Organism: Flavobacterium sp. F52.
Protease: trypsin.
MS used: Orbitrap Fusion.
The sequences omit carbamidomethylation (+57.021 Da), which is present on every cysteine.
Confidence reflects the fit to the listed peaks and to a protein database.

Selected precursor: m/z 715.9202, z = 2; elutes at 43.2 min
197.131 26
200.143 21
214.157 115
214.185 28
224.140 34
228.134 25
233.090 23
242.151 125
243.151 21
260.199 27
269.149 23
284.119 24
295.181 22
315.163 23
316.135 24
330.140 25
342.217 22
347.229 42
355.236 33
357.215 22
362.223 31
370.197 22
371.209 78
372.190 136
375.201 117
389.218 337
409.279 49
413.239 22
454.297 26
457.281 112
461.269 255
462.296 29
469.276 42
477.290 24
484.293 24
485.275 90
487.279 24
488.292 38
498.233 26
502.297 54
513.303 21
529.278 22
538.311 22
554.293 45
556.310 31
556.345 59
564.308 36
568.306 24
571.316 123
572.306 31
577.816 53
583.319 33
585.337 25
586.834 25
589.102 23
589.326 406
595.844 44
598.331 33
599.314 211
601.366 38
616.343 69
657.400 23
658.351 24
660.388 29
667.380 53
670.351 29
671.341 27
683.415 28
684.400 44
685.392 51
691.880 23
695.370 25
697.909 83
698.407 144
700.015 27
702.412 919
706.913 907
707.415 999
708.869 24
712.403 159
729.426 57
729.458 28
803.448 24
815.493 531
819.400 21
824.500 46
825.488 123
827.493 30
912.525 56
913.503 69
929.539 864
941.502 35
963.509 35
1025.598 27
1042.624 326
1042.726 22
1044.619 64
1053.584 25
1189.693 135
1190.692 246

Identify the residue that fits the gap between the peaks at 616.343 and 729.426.
They sit 113.083 apart, and that matches leucine or isoleucine (L/I) (residue mass 113.084).

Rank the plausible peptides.
QLFLNIIQNSLK, probability 0.99

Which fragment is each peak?
707.415	p-NH3++
702.412	y6
706.913	p-H2O++
929.539	y8
815.493	y7
589.326	y5
389.218	b3
1042.624	y9
461.269	y4
599.314	b5-NH3
712.403	b6-NH3
372.190	b3-NH3
1189.693	y10
242.151	b2
825.488	b7-NH3
571.316	y5-H2O
375.201	internal FLN
214.157	a2
485.275	b4-NH3
371.209	b3-H2O
616.343	b5
729.426	b6
912.525	y8-NH3
502.297	b4
685.392	y6-NH3
824.500	b7-H2O
684.400	y6-H2O
347.229	y3
469.276	internal NIIQ
224.140	b2-H2O
355.236	internal IIQ
598.331	b5-H2O
572.306	y5-NH3
260.199	y2
1025.598	y9-NH3
330.140	internal QNS
228.134	internal LN
586.834	y10-NH3++
484.293	b4-H2O
315.163	internal NSL
513.303	y9-NH3++

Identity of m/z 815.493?
m/z 815.493 is y7: the last 7 residues (IIQNSLK), charge 1+.

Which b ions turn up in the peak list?
b2, b3, b4, b5 and b6.